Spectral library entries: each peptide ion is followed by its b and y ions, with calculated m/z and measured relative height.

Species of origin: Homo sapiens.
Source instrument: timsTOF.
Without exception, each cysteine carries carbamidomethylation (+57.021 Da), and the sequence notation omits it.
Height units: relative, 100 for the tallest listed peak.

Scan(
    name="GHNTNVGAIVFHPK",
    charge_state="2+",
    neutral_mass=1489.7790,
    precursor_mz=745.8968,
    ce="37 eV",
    ions=[
    (309.131, 39, "b3"),
    (381.224, 39, "y3"),
    (410.178, 74, "b4"),
    (524.221, 48, "b5"),
    (528.293, 56, "y4"),
    (623.290, 100, "b6"),
    (627.361, 59, "y5"),
    (680.311, 64, "b7"),
    (740.445, 41, "y6"),
    (751.348, 46, "b8"),
    (811.482, 66, "y7"),
    (864.432, 55, "b9"),
    (868.504, 41, "y8"),
    (963.501, 41, "b10"),
    (1081.615, 41, "y10"),
    (1110.569, 38, "b11"),
    (1182.663, 31, "y11"),
    (1247.628, 24, "b12"),
    (1296.706, 27, "y12")
]
)

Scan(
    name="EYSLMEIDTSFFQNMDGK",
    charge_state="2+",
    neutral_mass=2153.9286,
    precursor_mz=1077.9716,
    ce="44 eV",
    ions=[
    (204.134, 84, "y2"),
    (319.161, 93, "y3"),
    (380.145, 46, "b3"),
    (450.202, 63, "y4"),
    (493.229, 45, "b4"),
    (564.245, 46, "y5"),
    (624.270, 65, "b5"),
    (692.303, 49, "y6"),
    (753.312, 67, "b6"),
    (839.372, 81, "y7"),
    (866.396, 93, "b7"),
    (981.423, 80, "b8"),
    (986.440, 24, "y8"),
    (1073.472, 44, "y9"),
    (1082.471, 25, "b9"),
    (1169.503, 50, "b10"),
    (1174.520, 42, "y10"),
    (1289.547, 100, "y11"),
    (1316.572, 21, "b11"),
    (1402.631, 22, "y12"),
    (1463.640, 31, "b12"),
    (1531.673, 26, "y13"),
    (1591.698, 38, "b13"),
    (1662.714, 25, "y14")
]
)

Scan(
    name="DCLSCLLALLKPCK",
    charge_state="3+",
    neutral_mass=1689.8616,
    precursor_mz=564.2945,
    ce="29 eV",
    ions=[
    (276.065, 53, "b2"),
    (404.196, 34, "y3"),
    (415.252, 96, "y7(2+)"),
    (608.351, 69, "y10(2+)"),
    (645.375, 36, "y5"),
    (651.867, 75, "y11(2+)"),
    (708.409, 100, "y12(2+)"),
    (758.459, 34, "y6"),
    (829.496, 91, "y7"),
    (942.581, 74, "y8")
]
)

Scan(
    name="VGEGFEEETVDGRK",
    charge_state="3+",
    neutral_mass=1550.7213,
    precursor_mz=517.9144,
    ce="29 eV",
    ions=[
    (287.669, 20, "y5(2+)"),
    (338.193, 13, "y6(2+)"),
    (343.161, 21, "b4"),
    (360.235, 16, "y3"),
    (402.714, 29, "y7(2+)"),
    (467.235, 18, "y8(2+)"),
    (475.262, 29, "y4"),
    (490.230, 16, "b5"),
    (531.757, 21, "y9(2+)"),
    (574.331, 23, "y5"),
    (605.291, 27, "y10(2+)"),
    (619.272, 7, "b6"),
    (633.802, 31, "y11(2+)"),
    (675.378, 17, "y6"),
    (698.323, 36, "y12(2+)"),
    (726.834, 100, "y13(2+)"),
    (748.315, 7, "b7"),
    (804.421, 12, "y7"),
    (877.357, 9, "b8"),
    (933.464, 11, "y8"),
    (1062.506, 8, "y9"),
    (1209.575, 5, "y10")
]
)

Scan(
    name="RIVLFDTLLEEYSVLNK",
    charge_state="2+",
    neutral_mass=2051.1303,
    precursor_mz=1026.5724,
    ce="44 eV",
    ions=[
    (261.156, 62, "y2"),
    (374.240, 52, "y3"),
    (482.345, 100, "b4"),
    (560.340, 64, "y5"),
    (629.413, 32, "b5"),
    (723.404, 49, "y6"),
    (744.440, 79, "b6"),
    (845.488, 23, "b7"),
    (852.446, 33, "y7"),
    (958.572, 37, "b8"),
    (981.489, 44, "y8"),
    (1071.656, 38, "b9"),
    (1200.699, 27, "b10"),
    (1308.705, 20, "y11")
]
)

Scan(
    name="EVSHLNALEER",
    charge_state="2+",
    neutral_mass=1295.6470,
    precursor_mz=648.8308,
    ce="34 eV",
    ions=[
    (229.118, 27, "b2"),
    (304.162, 99, "y2"),
    (316.150, 44, "b3"),
    (433.204, 40, "y3"),
    (453.209, 45, "b4"),
    (546.288, 31, "y4"),
    (566.293, 54, "b5"),
    (617.325, 68, "y5"),
    (680.336, 59, "b6"),
    (731.368, 70, "y6"),
    (751.373, 66, "b7"),
    (844.452, 84, "y7"),
    (864.457, 18, "b8"),
    (981.511, 27, "y8"),
    (993.500, 100, "b9"),
    (1068.543, 28, "y9"),
    (1122.543, 19, "b10")
]
)

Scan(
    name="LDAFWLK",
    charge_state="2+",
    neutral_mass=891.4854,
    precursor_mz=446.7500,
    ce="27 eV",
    ions=[
    (229.118, 35, "b2"),
    (300.155, 51, "b3"),
    (446.276, 61, "y3"),
    (593.345, 33, "y4"),
    (633.303, 49, "b5"),
    (664.382, 100, "y5"),
    (779.409, 78, "y6")
]
)

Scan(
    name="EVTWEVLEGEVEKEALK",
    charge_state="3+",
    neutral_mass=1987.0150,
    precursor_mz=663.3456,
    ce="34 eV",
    ions=[
    (229.118, 26, "b2"),
    (260.197, 31, "y2"),
    (330.166, 44, "b3"),
    (331.234, 21, "y3"),
    (408.745, 65, "y7(2+)"),
    (460.277, 40, "y4"),
    (473.266, 65, "y8(2+)"),
    (501.777, 88, "y9(2+)"),
    (516.245, 32, "b4"),
    (566.298, 38, "y10(2+)"),
    (588.372, 67, "y5"),
    (622.840, 41, "y11(2+)"),
    (672.374, 98, "y12(2+)"),
    (717.414, 38, "y6"),
    (736.896, 100, "y13(2+)"),
    (816.483, 34, "y7"),
    (829.401, 35, "b14(2+)"),
    (829.935, 53, "y14(2+)"),
    (857.440, 43, "b7"),
    (880.459, 88, "y15(2+)"),
    (921.462, 34, "b16(2+)"),
    (945.525, 29, "y8"),
    (986.483, 17, "b8"),
    (1002.547, 46, "y9"),
    (1131.589, 62, "y10"),
    (1244.673, 18, "y11"),
    (1343.742, 57, "y12"),
    (1472.784, 29, "y13")
]
)

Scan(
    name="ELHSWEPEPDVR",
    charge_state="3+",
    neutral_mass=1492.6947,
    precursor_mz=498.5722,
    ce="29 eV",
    ions=[
    (243.134, 16, "b2"),
    (243.637, 20, "y4(2+)"),
    (274.187, 28, "y2"),
    (356.685, 7, "y6(2+)"),
    (380.193, 23, "b3"),
    (389.214, 10, "y3"),
    (421.206, 11, "y7(2+)"),
    (440.203, 18, "b7(2+)"),
    (467.225, 15, "b4"),
    (486.267, 100, "y4"),
    (615.310, 34, "y5"),
    (653.304, 14, "b5"),
    (660.299, 8, "b11(2+)"),
    (712.362, 62, "y6"),
    (782.347, 61, "b6"),
    (841.405, 12, "y7"),
    (879.400, 8, "b7"),
    (1008.442, 25, "b8"),
    (1114.516, 6, "y9")
]
)

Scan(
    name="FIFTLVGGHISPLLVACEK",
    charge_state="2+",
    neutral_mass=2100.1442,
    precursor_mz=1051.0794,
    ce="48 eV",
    ions=[
    (261.160, 92, "b2"),
    (276.155, 49, "y2"),
    (408.228, 40, "b3"),
    (436.186, 26, "y3"),
    (507.223, 61, "y4"),
    (509.276, 85, "b4"),
    (606.292, 38, "y5"),
    (622.360, 28, "b5"),
    (719.376, 13, "y6"),
    (721.428, 68, "b6"),
    (778.450, 29, "b7"),
    (835.471, 33, "b8"),
    (929.512, 40, "y8"),
    (972.530, 34, "b9"),
    (1016.544, 38, "y9"),
    (1085.614, 46, "b10"),
    (1129.629, 28, "y10"),
    (1172.646, 14, "b11"),
    (1266.688, 100, "y11"),
    (1323.709, 17, "y12"),
    (1380.730, 33, "y13"),
    (1382.783, 29, "b13"),
    (1479.799, 24, "y14"),
    (1495.867, 25, "b14"),
    (1594.936, 34, "b15")
]
)

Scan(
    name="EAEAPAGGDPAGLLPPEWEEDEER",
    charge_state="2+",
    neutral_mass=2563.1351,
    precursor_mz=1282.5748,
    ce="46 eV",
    ions=[
    (626.278, 56, "b7"),
    (677.274, 82, "y5"),
    (798.326, 55, "b9"),
    (992.396, 33, "y7"),
    (1023.438, 100, "b12"),
    (1249.606, 48, "b14"),
    (1315.544, 48, "y10")
]
)

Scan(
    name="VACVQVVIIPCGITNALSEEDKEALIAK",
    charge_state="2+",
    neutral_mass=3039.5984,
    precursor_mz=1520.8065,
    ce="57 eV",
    ions=[
    (515.355, 88, "y5"),
    (558.270, 56, "b5"),
    (657.339, 83, "b6"),
    (756.407, 53, "b7"),
    (772.493, 40, "y7"),
    (869.491, 56, "b8"),
    (982.575, 100, "b9"),
    (1145.605, 44, "y10"),
    (1239.659, 77, "b11")
]
)

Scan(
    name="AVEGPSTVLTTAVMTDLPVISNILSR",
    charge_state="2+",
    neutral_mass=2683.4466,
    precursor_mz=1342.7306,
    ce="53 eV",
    ions=[
    (375.235, 52, "y3"),
    (602.362, 37, "y5"),
    (642.309, 79, "b7"),
    (689.394, 37, "y6"),
    (741.378, 100, "b8"),
    (802.478, 56, "y7"),
    (854.462, 78, "b9"),
    (901.547, 41, "y8"),
    (955.509, 70, "b10"),
    (998.599, 52, "y9"),
    (1056.557, 70, "b11"),
    (1111.683, 98, "y10"),
    (1127.594, 76, "b12"),
    (1226.663, 43, "b13"),
    (1226.710, 50, "y11"),
    (1327.758, 33, "y12"),
    (1458.751, 51, "b15"),
    (1458.798, 29, "y13"),
    (1557.867, 29, "y14"),
    (1686.862, 23, "b17")
]
)